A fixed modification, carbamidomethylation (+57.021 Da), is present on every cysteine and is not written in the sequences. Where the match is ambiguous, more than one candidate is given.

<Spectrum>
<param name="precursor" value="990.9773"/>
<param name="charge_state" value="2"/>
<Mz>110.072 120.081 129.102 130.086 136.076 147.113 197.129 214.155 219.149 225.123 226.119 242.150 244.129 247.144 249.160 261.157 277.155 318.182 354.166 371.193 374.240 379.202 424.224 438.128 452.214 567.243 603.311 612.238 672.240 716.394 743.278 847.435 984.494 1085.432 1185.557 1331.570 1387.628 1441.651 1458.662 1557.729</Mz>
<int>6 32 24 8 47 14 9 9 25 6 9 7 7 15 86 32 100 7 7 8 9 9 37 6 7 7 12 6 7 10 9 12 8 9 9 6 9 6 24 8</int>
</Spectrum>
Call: YIFVASDSNHMINDLNK, very high
Monoisotopic mass: 1979.9411 Da; Precursor mass error: -0.5 ppm; Backbone bonds with an ion: 11 of 16; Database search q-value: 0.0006; From protein: GDP-fucose protein O-fucosyltransferase 1 (SFRICE_003710, A0A2H1WR48); Taxon: Spodoptera frugiperda; Measured neutral mass: 1979.940 Da; Order not fixed by the main ion series: Y1-I2, S6-N9, N13-D14
Annotation: [(110.072, "Imm-H"), (120.081, "Imm-F"), (129.102, "y1-H2O"), (130.086, "y1-NH3"), (136.076, "Imm-Y"), (147.113, "y1"), (219.149, "FV-CO internal"), (244.129, "y2-NH3"), (247.144, "FV internal"), (249.160, "a2"), (261.157, "y2"), (277.155, "b2"), (318.182, "FVA internal"), (374.240, "y3"), (424.224, "b3"), (603.311, "y5"), (716.394, "y6"), (847.435, "y7"), (984.494, "y8"), (1387.628, "y12"), (1441.651, "y13-NH3"), (1458.662, "y13"), (1557.729, "y14")]

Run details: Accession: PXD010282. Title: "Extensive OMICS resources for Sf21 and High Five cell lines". The study's record names Spodoptera frugiperda and Trichoplusia ni. Experimental condition: strain: Sf21; material: cells; extract: tryptic peptides, high pH reversed-phase prefractionated; method: MaxQuant Andromeda peak list, HCD FTMS. Digested with trypsin. The software merged each recognised isotope cluster into one peak at charge 1.